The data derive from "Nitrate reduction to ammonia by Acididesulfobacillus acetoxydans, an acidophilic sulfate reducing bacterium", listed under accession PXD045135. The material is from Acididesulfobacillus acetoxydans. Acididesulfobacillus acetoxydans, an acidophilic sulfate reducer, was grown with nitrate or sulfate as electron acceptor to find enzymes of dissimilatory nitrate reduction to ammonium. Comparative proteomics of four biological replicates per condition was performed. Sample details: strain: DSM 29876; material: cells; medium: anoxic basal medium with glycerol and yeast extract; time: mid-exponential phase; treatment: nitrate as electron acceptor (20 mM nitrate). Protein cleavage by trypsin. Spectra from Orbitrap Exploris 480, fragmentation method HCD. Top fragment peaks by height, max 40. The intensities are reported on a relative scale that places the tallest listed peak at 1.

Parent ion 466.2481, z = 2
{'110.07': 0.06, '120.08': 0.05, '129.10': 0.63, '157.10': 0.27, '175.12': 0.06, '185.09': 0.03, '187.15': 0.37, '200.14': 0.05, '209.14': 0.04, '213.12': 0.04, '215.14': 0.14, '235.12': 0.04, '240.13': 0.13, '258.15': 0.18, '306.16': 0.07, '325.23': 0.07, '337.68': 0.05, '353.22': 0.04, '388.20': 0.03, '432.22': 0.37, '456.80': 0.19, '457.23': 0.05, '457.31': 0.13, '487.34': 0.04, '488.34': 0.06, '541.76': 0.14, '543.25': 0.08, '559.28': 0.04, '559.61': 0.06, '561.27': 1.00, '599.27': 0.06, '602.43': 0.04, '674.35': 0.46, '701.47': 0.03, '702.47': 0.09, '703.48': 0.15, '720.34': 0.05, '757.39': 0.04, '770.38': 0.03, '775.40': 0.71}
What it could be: {"GVTLEGREA": "confident"}
Formula: C38H66N12O15; Bonds covered: 4 of 8; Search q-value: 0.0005; From protein: Fumarate hydratase (DEACI_0125, A0A8S0W653); Organism: Acididesulfobacillus acetoxydans; Precursor neutral mass: 930.482 Da; Order taken from the database: G1-V2, G6-A9
Peak identities: 561.27 = y5 | 775.40 = y7 | 129.10 = a2 | 674.35 = y6 | 432.22 = y4 | 187.15 = int. TL-CO | 157.10 = b2 | 258.15 = b3 | 215.14 = int. TL | 240.13 = b3-H2O | 543.25 = y5-H2O | 337.68 = y6²⁺ | 757.39 = y7-H2O | 353.22 = b4-H2O | 388.20 = y7²⁺